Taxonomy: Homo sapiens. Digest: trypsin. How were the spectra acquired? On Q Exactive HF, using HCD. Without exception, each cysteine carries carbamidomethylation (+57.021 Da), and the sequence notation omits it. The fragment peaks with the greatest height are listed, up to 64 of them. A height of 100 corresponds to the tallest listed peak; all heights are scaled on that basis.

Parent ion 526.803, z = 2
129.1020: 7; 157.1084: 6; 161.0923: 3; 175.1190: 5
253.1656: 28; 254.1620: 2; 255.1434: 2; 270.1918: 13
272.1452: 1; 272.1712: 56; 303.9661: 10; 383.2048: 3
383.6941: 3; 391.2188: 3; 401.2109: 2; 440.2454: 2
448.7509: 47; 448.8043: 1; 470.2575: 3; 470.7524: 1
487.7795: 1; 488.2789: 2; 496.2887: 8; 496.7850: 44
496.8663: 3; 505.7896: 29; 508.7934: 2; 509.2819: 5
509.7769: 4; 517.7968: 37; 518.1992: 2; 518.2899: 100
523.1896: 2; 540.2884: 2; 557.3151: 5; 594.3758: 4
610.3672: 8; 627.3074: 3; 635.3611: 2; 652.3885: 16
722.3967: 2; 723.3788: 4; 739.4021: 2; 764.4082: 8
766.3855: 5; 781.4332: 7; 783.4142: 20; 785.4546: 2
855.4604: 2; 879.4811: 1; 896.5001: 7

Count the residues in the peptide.
The peptide is 8 residues long.

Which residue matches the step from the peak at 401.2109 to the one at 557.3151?
For a gap of 156.1042, the match is arginine (R), with residue mass 156.1011.

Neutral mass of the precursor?
Evaluating 2 × (m/z − 1.00728) gives 1051.591 Da.

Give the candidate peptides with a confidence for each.
LRPEREPR
Probability correct: 0.99
Other possibilities: -

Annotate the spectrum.
p-NH3^2 = 518.2899; y(2) = 272.1712; p-H2O^2 = 517.7968; b(2)-NH3 = 253.1656; y(6) = 783.4142; b(5) = 652.3885; b(2) = 270.1918; b(4) = 496.2887; b(6)-NH3 = 764.4082; b(6) = 781.4332; y(1)-H2O = 157.1084; y(1) = 175.1190; y(6)-NH3 = 766.3855; y(4) = 557.3151; y(7)^2 = 470.2575; b(6)^2 = 391.2188; y(6)-NH3^2 = 383.6941; y(3)-H2O = 383.2048; y(2)-H2O = 254.1620; y(2)-NH3 = 255.1434; y(4)-NH3 = 540.2884; y(3) = 401.2109; b(5)-NH3 = 635.3611

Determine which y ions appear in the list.
y1, y2, y3, y4, y6 and y7.

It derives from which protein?
Transcription intermediary factor 1-beta (TRIM28, Q13263), residues 72 to 79.

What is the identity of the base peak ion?
Peak at m/z 518.2899, assigned p-NH3^2: the whole peptide after loss of ammonia.